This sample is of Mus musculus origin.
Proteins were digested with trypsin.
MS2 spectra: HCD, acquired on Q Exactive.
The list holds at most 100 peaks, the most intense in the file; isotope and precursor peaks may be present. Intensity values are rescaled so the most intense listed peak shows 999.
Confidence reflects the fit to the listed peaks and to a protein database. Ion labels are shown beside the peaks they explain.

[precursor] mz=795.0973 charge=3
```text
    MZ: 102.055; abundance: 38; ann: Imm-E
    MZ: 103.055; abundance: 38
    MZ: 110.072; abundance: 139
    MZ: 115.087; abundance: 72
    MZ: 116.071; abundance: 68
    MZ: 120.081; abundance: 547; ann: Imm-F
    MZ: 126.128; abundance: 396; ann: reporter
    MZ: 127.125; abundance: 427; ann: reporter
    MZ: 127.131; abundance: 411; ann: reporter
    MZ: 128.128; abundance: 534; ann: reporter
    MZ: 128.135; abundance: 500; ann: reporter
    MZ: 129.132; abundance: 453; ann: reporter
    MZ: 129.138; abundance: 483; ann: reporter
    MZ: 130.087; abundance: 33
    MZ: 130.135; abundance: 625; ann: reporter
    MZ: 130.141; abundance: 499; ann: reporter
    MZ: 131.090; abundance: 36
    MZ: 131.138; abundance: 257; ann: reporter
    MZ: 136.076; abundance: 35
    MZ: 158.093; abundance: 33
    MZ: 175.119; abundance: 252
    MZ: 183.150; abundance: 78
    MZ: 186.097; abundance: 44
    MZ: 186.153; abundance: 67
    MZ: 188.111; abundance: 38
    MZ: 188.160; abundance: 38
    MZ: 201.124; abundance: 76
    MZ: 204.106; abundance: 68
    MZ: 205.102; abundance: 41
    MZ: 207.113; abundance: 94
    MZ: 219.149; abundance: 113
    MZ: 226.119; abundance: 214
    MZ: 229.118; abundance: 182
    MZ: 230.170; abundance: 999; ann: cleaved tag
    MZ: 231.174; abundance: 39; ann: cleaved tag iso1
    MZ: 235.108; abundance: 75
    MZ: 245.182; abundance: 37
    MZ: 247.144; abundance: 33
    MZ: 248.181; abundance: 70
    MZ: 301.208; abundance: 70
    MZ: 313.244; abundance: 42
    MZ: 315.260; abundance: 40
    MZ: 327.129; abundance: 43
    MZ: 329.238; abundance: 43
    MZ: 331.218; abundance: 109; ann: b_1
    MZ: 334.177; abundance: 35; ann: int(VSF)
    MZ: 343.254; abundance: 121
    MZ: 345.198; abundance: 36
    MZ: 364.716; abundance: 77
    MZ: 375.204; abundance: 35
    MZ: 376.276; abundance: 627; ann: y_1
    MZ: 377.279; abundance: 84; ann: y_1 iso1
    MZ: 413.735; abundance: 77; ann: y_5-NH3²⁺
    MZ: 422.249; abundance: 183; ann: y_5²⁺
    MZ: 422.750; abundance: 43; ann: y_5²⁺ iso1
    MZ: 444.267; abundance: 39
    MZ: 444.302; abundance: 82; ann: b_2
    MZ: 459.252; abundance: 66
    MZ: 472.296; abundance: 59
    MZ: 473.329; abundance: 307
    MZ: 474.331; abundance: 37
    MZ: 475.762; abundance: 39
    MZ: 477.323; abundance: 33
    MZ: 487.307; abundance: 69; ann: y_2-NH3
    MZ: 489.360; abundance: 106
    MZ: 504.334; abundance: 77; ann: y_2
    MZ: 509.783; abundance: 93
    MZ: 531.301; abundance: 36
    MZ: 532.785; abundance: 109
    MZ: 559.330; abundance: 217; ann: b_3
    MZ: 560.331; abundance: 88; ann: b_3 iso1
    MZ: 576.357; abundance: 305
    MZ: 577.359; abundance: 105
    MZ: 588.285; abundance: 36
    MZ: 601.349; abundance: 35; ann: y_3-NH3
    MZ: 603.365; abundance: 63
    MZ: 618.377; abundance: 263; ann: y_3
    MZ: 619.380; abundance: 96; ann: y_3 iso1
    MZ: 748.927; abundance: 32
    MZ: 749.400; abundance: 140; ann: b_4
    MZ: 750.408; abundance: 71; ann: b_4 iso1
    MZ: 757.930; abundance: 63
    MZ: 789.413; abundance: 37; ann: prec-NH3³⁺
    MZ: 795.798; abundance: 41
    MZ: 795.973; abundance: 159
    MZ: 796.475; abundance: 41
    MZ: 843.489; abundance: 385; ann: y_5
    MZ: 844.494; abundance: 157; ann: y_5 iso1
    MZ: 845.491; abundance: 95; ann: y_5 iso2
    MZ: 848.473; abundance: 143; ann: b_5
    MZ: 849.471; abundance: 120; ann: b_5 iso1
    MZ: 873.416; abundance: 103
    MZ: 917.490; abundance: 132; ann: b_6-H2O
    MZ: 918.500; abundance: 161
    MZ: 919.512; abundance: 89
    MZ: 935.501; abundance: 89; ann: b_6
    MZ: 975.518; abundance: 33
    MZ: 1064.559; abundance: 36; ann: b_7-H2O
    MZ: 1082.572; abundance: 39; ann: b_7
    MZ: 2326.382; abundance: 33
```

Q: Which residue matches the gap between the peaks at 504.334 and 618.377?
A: The two peaks differ by 114.043; this matches asparagine (N), residue mass 114.043.

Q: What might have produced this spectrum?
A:
1) [TMT6plex]-TIDW[Trp->Kynurenin]VSFVEVMPQNQK[TMT6plex] | 0.90

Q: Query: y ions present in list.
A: y1, y2, y3 and y5.

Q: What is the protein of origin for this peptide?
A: ATP synthase peripheral stalk subunit d, mitochondrial (Atp5pd, Q9DCX2), residues 10 to 25.

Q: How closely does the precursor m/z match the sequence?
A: The deviation from the calculated m/z of 795.0959 is +1.7 ppm.

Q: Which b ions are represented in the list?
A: b1, b2, b3, b4, b5, b6 and b7.